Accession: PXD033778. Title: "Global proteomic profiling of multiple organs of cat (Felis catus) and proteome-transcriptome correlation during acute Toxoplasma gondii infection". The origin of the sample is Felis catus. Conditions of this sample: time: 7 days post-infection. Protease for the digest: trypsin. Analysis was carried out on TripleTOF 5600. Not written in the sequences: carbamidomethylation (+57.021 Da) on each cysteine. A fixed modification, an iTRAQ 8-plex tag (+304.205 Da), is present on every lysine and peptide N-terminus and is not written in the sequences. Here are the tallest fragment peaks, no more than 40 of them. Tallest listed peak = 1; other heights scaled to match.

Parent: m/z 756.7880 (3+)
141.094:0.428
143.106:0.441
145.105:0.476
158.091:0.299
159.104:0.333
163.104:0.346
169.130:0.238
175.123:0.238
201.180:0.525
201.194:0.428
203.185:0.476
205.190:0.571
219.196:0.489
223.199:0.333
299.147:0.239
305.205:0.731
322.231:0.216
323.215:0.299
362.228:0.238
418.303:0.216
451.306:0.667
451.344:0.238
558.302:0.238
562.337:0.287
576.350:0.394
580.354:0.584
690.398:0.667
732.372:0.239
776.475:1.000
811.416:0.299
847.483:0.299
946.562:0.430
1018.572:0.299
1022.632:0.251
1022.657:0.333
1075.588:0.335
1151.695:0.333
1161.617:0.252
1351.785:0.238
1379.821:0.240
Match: GKVEEVELPVEK, very strong
Modifications: only the fixed ones
Chemical formula: C81[13C]21H174N23[15N]3O30
Monoisotopic mass: 2267.3505 Da
Mass error: -3.7 ppm
Explained intensity: 25%
Bond coverage: 6 of 11
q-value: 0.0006
From protein: Protein arginine N-methyltransferase domain-containing protein (PRMT8, A0ABI7ZKP6)
Species: Felis catus
Precursor neutral mass: 2267.342 Da
Annotation: b1 at 362.228, b5++ at 576.350, y2 at 580.354, b7++ at 690.398, y4 at 776.475, b4 at 1022.657, b5 at 1151.695, b7 at 1379.821